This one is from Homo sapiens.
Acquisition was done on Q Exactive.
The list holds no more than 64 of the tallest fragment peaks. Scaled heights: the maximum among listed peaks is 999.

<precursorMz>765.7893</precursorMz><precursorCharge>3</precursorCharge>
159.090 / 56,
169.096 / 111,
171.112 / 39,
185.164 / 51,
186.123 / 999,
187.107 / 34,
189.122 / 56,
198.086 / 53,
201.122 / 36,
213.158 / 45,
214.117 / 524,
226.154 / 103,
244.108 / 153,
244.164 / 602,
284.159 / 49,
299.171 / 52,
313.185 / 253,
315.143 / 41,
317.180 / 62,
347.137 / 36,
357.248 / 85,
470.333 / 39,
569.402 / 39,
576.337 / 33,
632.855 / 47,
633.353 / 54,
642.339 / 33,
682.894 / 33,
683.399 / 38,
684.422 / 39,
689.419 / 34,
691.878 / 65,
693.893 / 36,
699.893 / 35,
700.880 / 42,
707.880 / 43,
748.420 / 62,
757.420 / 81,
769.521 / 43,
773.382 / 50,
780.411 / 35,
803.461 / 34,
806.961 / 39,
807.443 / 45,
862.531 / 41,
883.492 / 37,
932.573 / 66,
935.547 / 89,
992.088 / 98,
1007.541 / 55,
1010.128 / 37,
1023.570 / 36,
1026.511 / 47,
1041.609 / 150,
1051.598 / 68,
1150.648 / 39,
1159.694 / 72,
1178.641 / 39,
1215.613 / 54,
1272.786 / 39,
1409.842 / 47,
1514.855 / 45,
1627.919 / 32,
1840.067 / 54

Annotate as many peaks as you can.
y2	244.16
y3	357.25
y4	470.33
y5	569.40
y7	769.52
y8	932.57
y11	1159.69
y12	1272.79
y13	1409.84
y17^2	935.55
y18^2	992.09
y19^2	1041.61
b2	214.12
b3	313.19
b9	1023.57
b12^2	632.86
b15^2	807.44
y2-H2O	226.15
a2	186.12
internal-LG	171.11
internal-VL-CO	185.16
internal-SL	201.12
internal-VL	213.16
b12^2 M+1	633.35

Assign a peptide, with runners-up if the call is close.
#1 NVVLM[Oxidation]SLLHLGAVYSLVLIPK - very high

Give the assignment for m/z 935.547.
m/z 935.547 is due to y17^2, that is, the last 17 residues (MSLLHLGAVYSLVLIPK), charge 2+.

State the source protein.
Stearoyl-CoA desaturase 5 (SCD5, Q86SK9), residues 49 to 69.

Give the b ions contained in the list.
b2, b3, b9, b12 and b15.